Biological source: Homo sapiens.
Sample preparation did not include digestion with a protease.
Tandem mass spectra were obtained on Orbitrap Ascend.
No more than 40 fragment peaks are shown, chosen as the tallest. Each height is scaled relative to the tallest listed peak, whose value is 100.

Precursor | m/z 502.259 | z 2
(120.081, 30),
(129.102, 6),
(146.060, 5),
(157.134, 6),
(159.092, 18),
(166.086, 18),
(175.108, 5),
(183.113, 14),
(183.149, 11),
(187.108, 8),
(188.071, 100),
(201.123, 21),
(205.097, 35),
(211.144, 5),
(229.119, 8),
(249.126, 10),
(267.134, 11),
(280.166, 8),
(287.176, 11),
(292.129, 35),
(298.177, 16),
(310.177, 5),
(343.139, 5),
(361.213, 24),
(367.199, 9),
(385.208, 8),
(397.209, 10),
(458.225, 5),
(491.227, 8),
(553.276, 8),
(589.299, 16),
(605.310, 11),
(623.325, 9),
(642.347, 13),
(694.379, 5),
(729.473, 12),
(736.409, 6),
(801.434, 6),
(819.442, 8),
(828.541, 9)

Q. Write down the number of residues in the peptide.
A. 9 residues.

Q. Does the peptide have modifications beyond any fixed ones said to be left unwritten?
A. No.

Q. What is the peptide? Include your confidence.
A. {"EVVSPLSSW": 0.99}

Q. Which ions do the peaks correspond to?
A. 205.10 = y1, 292.13 = y2, 589.30 = y5, 229.12 = b2, 310.18 = b3-18, 397.21 = b4-18, 694.38 = b7-18, 201.12 = a2, 280.17 = int. SPL-18, 298.18 = int. SPL, 385.21 = int. SPLS, 159.09 = immonium W